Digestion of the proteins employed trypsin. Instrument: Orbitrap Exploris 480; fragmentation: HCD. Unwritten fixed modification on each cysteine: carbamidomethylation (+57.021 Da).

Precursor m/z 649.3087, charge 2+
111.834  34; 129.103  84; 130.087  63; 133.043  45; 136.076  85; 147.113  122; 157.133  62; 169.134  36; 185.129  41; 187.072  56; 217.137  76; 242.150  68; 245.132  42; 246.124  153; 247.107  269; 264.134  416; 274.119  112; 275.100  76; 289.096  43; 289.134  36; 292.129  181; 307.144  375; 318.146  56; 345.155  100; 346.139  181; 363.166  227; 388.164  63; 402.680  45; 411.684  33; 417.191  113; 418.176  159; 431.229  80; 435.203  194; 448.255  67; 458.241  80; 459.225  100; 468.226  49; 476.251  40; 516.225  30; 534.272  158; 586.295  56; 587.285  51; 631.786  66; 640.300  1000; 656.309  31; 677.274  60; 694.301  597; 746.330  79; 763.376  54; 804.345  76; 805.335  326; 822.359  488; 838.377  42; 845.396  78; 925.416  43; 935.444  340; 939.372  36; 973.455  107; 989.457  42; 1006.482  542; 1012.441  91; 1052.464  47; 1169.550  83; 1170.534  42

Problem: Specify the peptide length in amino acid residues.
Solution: Number of residues: 10.

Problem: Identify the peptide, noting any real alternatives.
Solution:
- QYALQCVQCK, almost certain, 99%

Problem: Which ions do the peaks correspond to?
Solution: 147.113 y1+, 307.144 y2+, 435.203 y3+, 534.272 y4+, 694.301 y5+, 822.359 y6+, 411.684 y6++, 935.444 y7+, 468.226 y7++, 1006.482 y8+, 1169.550 y9+, 292.129 b2+, 363.166 b3+, 476.251 b4+, 129.103 y1-H2O+, 130.087 y1-NH3+, 289.134 y2-H2O+, 417.191 y3-H2O+, 418.176 y3-NH3+, 677.274 y5-NH3+, 805.335 y6-NH3+, 989.457 y8-NH3+, 274.119 b2-H2O+, 275.100 b2-NH3+, 345.155 b3-H2O+, 346.139 b3-NH3+, 458.241 b4-H2O+, 459.225 b4-NH3+, 586.295 b5-H2O+, 587.285 b5-NH3+, 746.330 b6-H2O+, 845.396 b7-H2O+, 973.455 b8-H2O+, 264.134 a2+, 448.255 a4+, 640.300 precursor-H2O++, 157.133 int(AL-CO), 185.129 int(AL), 242.150 int(LQ), 289.096 int(QC), 388.164 int(QCV), 516.225 int(QCVQ), 133.043 C(cam) immonium, 136.076 Y immonium